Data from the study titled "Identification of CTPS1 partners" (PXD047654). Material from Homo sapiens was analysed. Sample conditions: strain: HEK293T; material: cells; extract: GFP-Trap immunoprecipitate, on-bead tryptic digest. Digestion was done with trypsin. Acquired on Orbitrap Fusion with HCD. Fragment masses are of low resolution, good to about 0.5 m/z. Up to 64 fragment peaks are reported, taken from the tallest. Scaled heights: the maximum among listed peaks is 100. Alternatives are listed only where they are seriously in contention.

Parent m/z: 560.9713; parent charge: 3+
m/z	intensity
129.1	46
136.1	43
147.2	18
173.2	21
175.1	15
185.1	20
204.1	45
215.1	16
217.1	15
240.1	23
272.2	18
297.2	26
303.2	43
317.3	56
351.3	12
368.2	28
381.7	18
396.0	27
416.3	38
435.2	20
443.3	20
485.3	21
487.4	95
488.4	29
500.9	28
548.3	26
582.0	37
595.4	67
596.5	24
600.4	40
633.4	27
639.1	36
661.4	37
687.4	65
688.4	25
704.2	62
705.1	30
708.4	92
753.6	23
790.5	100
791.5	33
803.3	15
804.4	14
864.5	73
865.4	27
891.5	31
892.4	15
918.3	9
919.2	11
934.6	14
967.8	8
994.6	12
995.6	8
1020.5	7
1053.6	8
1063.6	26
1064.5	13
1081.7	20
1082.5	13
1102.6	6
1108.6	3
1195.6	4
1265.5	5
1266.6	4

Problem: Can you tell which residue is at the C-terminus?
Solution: Lysine (K)

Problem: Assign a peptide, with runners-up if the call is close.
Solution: YDRLLETCSIALVGK - 99%

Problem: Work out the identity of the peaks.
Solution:
ion	m/z
y1-H2O	129.1
Y immonium	136.1
y1	147.2
y2	204.1
y3	303.2
y8++ or b6++	396.0
y4	416.3
b3	435.2
y5	487.4
y5 13C	488.4
b4	548.3
y6	600.4
b11++ or a5	633.4
b5	661.4
y7	687.4
y7 13C	688.4
y8	790.5
y8 13C	791.5
y9 or b7	891.5
b8	994.6
b8 13C	995.6
y10	1020.5
a9	1053.6
b9-H2O	1063.6
b9-H2O 13C	1064.5
b9	1081.7
b9 13C	1082.5
b11	1265.5
b11 13C	1266.6